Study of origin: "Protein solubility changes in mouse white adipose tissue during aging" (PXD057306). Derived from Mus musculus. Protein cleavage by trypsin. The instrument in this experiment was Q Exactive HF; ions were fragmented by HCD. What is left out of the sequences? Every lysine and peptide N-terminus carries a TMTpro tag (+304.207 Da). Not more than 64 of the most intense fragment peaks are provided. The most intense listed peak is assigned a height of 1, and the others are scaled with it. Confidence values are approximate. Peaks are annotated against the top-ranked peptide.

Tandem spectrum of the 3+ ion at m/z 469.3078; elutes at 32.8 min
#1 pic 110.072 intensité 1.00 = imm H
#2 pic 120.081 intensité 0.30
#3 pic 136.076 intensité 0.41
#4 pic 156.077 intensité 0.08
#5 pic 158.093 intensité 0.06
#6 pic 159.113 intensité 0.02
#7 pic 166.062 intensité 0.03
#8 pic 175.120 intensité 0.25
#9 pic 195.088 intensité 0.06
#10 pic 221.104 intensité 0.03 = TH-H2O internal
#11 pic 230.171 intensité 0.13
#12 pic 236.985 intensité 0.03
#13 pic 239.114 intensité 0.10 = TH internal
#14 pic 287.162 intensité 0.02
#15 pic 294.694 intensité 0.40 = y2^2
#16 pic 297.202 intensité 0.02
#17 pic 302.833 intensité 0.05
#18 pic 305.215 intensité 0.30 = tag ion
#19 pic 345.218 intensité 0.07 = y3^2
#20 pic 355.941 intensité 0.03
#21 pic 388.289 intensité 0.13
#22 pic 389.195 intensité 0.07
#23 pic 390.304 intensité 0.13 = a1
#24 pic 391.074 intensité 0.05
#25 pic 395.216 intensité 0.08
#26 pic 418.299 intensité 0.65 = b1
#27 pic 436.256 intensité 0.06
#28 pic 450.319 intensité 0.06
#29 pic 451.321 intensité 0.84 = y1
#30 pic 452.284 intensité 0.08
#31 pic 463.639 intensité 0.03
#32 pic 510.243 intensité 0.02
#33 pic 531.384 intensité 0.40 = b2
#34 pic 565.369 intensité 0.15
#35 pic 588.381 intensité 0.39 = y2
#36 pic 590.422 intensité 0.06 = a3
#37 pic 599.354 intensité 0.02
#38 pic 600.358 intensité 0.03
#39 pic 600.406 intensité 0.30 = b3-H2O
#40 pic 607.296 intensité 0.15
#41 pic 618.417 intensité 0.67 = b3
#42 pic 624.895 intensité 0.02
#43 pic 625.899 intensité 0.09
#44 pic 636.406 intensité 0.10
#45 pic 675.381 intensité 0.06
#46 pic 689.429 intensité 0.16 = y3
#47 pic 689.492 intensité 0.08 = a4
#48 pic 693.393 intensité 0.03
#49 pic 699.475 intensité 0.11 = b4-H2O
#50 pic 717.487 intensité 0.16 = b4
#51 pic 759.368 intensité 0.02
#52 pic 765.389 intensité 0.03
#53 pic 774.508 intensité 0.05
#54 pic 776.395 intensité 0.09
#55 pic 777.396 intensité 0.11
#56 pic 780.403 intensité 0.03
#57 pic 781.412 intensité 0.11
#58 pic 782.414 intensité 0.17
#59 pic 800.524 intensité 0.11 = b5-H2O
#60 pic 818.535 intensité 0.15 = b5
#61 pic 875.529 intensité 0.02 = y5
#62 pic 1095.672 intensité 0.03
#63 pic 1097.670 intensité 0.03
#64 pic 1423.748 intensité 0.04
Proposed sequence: LLSVTHK (99%)
Modified residues: only the fixed ones; Formula: C52[13C]14H114N12[15N]4O16; Calculated mass: 1404.8950 Da; Matched intensity: 64%; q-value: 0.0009; Protein match: von Willebrand factor A domain-containing protein 8 (Vwa8, Q8CC88); Residues: 634-640; Measured neutral mass: 1404.902 Da; Residues whose order the peaks leave open: none